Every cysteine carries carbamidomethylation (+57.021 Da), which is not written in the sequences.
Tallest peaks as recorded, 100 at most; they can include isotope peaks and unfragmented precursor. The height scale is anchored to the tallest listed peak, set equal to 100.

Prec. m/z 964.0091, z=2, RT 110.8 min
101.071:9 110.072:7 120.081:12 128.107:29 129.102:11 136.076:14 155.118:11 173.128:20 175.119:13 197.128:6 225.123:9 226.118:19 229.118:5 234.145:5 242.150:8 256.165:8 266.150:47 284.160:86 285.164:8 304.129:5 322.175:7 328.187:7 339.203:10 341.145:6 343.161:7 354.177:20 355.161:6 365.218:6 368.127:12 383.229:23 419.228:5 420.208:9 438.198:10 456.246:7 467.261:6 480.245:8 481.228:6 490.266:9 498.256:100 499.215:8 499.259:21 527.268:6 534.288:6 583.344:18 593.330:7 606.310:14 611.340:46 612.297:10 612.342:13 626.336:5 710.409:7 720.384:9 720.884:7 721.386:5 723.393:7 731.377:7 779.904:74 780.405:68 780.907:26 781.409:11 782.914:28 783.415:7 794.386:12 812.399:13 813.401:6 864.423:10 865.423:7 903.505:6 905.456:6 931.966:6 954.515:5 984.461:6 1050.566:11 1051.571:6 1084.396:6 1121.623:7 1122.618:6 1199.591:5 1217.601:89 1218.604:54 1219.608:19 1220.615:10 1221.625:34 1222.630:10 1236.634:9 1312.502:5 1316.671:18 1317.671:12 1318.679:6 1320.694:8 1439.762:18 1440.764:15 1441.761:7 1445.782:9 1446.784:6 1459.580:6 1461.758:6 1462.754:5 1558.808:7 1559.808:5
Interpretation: [Acetyl]-LQVDIVPSQGEISVGESK [very strong, 99%]
PTMs: acetylation on the N-terminus
Elemental formula: C83H139N21O31
Theoretical neutral mass: 1925.9946 Da
Precursor mass error: +4.7 ppm
Protein match: Neural cell adhesion molecule 1 (NCAM1, P13591)
Precursor neutral mass: 1926.004 Da
Peak annotations: 498.256: b4+, 1217.601: y12+, 284.160: b2+, 1218.604: y12+ 13C, 266.150: b2-H2O+, 611.340: b5+, 128.107: a1+, 383.229: b3+, 499.259: b4+ 13C, 1219.608: y12+ 13C2, 583.344: a5+, 1316.671: y13+, 606.310: y6+, 612.342: b5+ 13C, 1317.671: y13+ 13C, 129.102: y1-H2O+, 1220.615: y12+ 13C3, 612.297: int PSQGEI, 420.208: y4+, 101.071: imm. Q, 256.165: a2+, 480.245: b4-H2O+, 499.215: int PSQGE, 285.164: b2+ 13C, 456.246: int QVDI, 593.330: b5-H2O+, 328.187: int VDI, 710.409: b6+, 343.161: int QVD, 481.228: b4-NH3+, 905.456: y9+, 365.218: b3-H2O+, 197.128: int VP, 1318.679: y13+ 13C2, 234.145: y2+, 1199.591: y12-H2O+, 229.118: int DI

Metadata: Taxonomy: Homo sapiens. Recorded for this sample: strain: SH-SY5Y; material: cells; genotype: tetracycline-inducible TrkA expression, induced; treatment: NGF, unstimulated control (SILAC mix); method: Q Exactive, triple SILAC labelling; extract: whole proteome, fractionated; silac time points: 0, 24, 48 h; fraction: F1. Fragmentation was carried out by HCD.